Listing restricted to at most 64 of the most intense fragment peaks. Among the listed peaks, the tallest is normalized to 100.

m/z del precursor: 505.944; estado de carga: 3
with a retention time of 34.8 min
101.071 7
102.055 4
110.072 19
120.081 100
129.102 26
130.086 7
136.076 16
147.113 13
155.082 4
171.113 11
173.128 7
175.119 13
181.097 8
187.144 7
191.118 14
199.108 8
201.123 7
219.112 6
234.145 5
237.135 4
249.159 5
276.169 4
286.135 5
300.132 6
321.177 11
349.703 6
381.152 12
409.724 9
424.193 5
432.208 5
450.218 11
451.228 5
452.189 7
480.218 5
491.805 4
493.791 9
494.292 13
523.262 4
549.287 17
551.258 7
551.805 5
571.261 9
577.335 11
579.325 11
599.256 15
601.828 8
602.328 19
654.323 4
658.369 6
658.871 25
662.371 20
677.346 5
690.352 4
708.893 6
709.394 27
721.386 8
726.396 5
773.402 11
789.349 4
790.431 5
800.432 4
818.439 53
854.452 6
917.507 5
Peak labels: immonium Q (101.071) | immonium E (102.055) | immonium H (110.072) | immonium F (120.081) | y1-H2O (129.102) | y1-NH3 (130.086) | y1 (147.113) | y2 (234.145) | y3 (321.177) | y4-H2O (432.208) | y4 (450.218) | internal HEAL (451.228) | y5 (549.287) | b5 (579.325) | y6 (662.371) | b6 (726.396) | y7-NH3 (773.402) | y7 (790.431) | b7 (854.452)
Call: KHEALFQLVESSK
Estimated confidence: 99%
Modifications: none
Chemical formula: C68H110N18O21
Bonds covered: 8 of 12
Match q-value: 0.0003
Source protein: Nostrin (NOSTRIN, Q8IVI9)
Residues: 146-158
Taxon: Homo sapiens
Measured neutral mass: 1514.810 Da
Residues whose order the peaks leave open: K1-L5
Apparently also in the isolation window: FADQHVPGSPFSVK (3+), giving b2 (219.112) | y5 (577.335) | b5 (599.256) | y7 (721.386) | y8 (818.439) | y9 (917.507)

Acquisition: The analysed material came from Homo sapiens. Sample details: material: right atrium biopsy; clinical group: mitral valve regurgitation; fraction: 10. Digestion: trypsin. The spectra come from Q Exactive, and fragmentation was by HCD.